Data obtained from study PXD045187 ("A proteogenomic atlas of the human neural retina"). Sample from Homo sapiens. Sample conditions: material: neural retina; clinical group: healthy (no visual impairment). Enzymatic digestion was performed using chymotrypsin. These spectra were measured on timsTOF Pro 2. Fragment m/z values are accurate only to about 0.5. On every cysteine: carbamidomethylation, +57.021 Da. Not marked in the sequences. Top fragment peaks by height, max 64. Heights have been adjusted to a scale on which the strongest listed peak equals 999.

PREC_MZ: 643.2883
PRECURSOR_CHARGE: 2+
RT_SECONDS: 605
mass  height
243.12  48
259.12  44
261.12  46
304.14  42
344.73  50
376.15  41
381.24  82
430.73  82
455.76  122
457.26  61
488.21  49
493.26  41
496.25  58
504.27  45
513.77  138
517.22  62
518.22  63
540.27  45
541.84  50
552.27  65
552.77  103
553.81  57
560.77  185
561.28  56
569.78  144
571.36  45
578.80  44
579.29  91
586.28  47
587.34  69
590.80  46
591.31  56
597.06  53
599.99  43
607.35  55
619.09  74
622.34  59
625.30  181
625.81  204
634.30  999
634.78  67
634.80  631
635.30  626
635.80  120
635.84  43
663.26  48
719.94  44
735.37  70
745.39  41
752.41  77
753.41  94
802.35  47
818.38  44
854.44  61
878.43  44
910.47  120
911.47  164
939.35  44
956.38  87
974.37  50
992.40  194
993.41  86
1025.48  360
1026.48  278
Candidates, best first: {"EMDGTENKSKF": "confident, 99%"}
Modifications: none; Calculated mass: 1284.5656 Da; Precursor mass error: -2.8 ppm; Share of listed intensity explained: 41%; Backbone bonds with an ion: 8 of 10; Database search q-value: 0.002; Neutral mass: 1284.562 Da
Identified fragments:
- 634.30: prec-H2O(2+)
- 1025.48: y(9)
- 1026.48: y(9) 13C
- 992.40: b(9)
- 560.77: b(10)(2+)
- 569.78: y(10)-H2O(2+)
- 455.76: y(8)(2+)
- 910.47: y(8)
- 993.41: b(9) 13C
- 381.24: y(3)
- 752.41: y(6)
- 735.37: y(6)-NH3
- 974.37: b(9)-H2O
- 243.12: b(2)-H2O
- 663.26: b(6)
- 261.12: b(2)
- 578.80: y(10)(2+)
- 376.15: b(3)